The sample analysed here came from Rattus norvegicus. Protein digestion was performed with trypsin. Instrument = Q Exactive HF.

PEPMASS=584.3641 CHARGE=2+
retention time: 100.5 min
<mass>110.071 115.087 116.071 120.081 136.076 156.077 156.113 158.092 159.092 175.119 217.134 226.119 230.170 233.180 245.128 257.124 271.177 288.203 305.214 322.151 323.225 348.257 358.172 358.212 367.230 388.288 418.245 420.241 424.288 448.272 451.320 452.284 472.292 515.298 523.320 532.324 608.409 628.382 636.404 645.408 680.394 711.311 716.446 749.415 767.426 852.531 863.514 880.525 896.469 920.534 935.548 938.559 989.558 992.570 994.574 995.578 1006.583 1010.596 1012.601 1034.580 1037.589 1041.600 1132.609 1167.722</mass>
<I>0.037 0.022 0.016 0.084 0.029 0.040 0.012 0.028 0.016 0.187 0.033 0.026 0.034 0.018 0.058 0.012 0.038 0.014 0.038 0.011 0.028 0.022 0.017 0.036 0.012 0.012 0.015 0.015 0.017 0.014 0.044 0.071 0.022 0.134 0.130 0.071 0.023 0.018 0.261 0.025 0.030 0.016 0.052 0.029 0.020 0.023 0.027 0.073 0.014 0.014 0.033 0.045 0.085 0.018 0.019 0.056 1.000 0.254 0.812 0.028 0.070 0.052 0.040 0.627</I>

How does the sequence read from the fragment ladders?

The precursor, m/z 584.3641 with charge state 2+, has neutral mass 1166.714 Da.

Take water plus a proton (19.018) as the start and read the y series from the C-terminus:
y1 175.119: +156.101 = R
y2 288.203: +113.084 = L/I
y4 532.324: +244.121 = a gap that fits F + P, or L/I + M (order open)
y5 645.408: +113.084 = L/I
y6 716.446: +71.038 = A
The last y ion falls 451.27 short of MH+, which corresponds to F with the terminal +304.21

Here is the b series, read from the N-terminus and starting from a proton (1.007):
b1 452.284: +451.277 = F with the terminal +304.21
b2 523.320: +71.036 = A
b3 636.404: +113.084 = L/I
b5 880.525: +244.121 = a gap that fits F + P, or L/I + M (order open)
Gap between the last b ion and the whole peptide (MH+, less water): 269.19 = a gap that fits L/I + R (order open)

Putting the steps together: [+304.2071]-FAL[244.121 Da]LR. This is not a full sequence. Each L may be isoleucine.

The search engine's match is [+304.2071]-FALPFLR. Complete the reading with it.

244.121 Da is PF, whose residues add up to 244.121.
The whole peptide comes to 1166.714 Da, against 1166.714 measured.

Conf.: near certain, 99%
Assigned peaks:
| m/z | ion |
|---|---|
| 120.08 | imm. F |
| 158.09 | y1-NH3 |
| 175.12 | y1 |
| 271.18 | y2-NH3 |
| 288.20 | y2 |
| 305.21 | whole tag |
| 358.21 | int(LPF) |
| 418.25 | y3-NH3 |
| 424.29 | a1 |
| 452.28 | b1 |
| 515.30 | y4-NH3 |
| 523.32 | b2 |
| 532.32 | y4 |
| 608.41 | a3 |
| 628.38 | y5-NH3 |
| 636.40 | b3 |
| 645.41 | y5 |
| 716.45 | y6 |
| 852.53 | a5 |
| 880.53 | b5 |
| 1167.72 | prec |